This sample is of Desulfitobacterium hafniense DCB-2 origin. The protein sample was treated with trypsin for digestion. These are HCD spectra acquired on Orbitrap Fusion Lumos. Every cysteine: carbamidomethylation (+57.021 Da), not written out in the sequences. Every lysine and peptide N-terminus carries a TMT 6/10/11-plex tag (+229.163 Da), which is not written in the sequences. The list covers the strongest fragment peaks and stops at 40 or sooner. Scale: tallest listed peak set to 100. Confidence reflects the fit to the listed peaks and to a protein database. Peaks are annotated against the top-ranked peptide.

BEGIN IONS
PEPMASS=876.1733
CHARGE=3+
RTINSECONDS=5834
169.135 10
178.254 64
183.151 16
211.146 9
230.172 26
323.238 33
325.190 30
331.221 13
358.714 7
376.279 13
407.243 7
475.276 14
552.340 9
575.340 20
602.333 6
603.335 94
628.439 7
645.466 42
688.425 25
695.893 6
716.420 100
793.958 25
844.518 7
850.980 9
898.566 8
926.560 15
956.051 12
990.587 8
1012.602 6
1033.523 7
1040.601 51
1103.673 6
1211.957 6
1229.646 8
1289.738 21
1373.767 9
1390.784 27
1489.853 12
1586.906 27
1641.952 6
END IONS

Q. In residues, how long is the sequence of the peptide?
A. Length: 20 residues.

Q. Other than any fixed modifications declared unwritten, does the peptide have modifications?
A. No, nothing to report.

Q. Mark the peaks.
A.
ion	m/z
y1 +K	376.279
y3 +IR	645.466
y3++	323.238
y6 +ETD	990.587
y7 +L	1103.673
y7++	552.340
y9 +GE	1289.738
y10 +T	1390.784
y10++	695.893
y11 +V	1489.853
y12 +P	1586.906
y12++	793.958
y13++ +N	850.980
y15++ +PL	956.051
y16++ +L	1012.602
b1 +T	331.221
b3 +SG	475.276
b4 +Q	603.335
b5 +L	716.420
b7 +PL	926.560
b8 +N	1040.601
y3-NH3	628.439
y5-NH3	844.518
y10-NH3	1373.767
a4	575.340
a5	688.425
a7	898.566
int. LP-CO	183.151
int. LP	211.146
int. PLN	325.190
tag ion	230.172

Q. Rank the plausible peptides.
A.
- TSGQLPLNPVTGELETDIRK - 99%